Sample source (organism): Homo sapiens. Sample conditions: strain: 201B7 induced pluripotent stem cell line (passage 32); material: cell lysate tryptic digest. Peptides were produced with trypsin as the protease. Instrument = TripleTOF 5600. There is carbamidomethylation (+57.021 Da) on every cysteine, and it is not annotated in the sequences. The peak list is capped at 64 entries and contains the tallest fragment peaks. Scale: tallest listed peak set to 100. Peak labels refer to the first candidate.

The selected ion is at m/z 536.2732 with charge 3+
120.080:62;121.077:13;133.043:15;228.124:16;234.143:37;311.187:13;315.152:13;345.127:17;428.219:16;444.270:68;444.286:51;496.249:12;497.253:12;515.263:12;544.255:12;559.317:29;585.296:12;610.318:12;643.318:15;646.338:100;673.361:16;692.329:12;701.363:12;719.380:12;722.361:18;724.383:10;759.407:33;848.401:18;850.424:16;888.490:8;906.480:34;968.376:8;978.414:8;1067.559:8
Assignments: y2 234.143, y4 444.286, y5 559.317, y6 646.338, y7 759.407, y8 906.480, b4 428.219, b7 848.401, y8-H2O 888.490, immonium F 120.080, immonium C(cam) 133.043
Best match: LAWGLCFLSDPISK
Match confidence: 90%
Alternatives: none in contention
Modifications: only the fixed ones
Chemical formula: C75H115N17O20S
Theoretical neutral mass: 1605.8225 Da
Backbone bonds with an ion: 7 of 13
Taxon: Homo sapiens
Measured neutral mass: 1605.798 Da
Order not fixed by the main ion series: L1-G4, L5-C6, P11-I12, S13-K14